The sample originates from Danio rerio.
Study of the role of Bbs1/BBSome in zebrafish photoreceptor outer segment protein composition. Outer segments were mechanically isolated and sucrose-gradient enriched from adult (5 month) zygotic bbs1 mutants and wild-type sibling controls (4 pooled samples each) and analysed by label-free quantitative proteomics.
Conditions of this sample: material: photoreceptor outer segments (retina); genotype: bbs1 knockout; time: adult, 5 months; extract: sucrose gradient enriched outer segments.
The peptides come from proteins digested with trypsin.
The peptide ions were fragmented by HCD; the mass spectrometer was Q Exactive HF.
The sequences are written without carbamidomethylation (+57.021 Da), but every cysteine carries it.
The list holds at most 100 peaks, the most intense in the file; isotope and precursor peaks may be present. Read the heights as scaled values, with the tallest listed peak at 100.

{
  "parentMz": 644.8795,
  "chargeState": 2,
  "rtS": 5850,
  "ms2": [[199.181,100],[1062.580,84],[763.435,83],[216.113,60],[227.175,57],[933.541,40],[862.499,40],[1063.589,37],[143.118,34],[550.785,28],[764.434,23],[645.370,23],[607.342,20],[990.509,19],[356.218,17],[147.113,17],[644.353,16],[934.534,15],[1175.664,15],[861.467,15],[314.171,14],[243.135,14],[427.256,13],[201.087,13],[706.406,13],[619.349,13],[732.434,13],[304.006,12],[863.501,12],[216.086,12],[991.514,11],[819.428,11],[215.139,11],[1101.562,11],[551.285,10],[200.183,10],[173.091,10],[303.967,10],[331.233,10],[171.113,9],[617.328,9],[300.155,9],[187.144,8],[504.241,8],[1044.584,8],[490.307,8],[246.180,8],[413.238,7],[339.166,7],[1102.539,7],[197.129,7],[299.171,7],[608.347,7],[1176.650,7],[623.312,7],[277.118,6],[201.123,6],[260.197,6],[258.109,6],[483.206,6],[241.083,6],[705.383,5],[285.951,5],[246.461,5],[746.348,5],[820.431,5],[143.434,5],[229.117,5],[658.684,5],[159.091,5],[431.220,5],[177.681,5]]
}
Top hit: ILEAVGVFEALK (0.99)
Calculated monoisotopic mass: 1287.7438 Da | Precursor mass error: +0.5 ppm | Intensity explained: 59% | Backbone bonds with an ion: 10 of 11 | Observed mass: 1287.744 Da | Stretches of unproven order: F8-E9
Fragment assignments:
- y1 +K, 147.113
- y2 +L, 260.197
- y3 +A, 331.233
- y5 +FE, 607.342
- y6 +V, 706.406
- y7 +G, 763.435
- y8 +V, 862.499
- y9 +A, 933.541
- y10 +E, 1062.580
- y11 +L, 1175.664
- b2 +IL, 227.175
- b3 +E, 356.218
- b4 +A, 427.256
- y10-H2O, 1044.584
- a2, 199.181
- internal EA-CO, 173.091
- internal EA, 201.087
- internal LE-CO, 215.139
- internal LE, 243.135
- internal FE, 277.118
- internal EAV, 300.155
- internal LEA, 314.171
- internal LEAV, 413.238
- a2 iso1, 200.183
- y5 iso1, 608.347
- y7 iso1, 764.434
- y8 iso1, 863.501
- y10 iso1, 1063.589
Further peaks fit a co-eluting peptide: GLQEEIEMLVK/2 at m/z 644.84, with b2 171.113, y2 246.180, b3 299.171, y4 490.307, y5 619.349, y6 732.434, y7 861.467, y8 990.509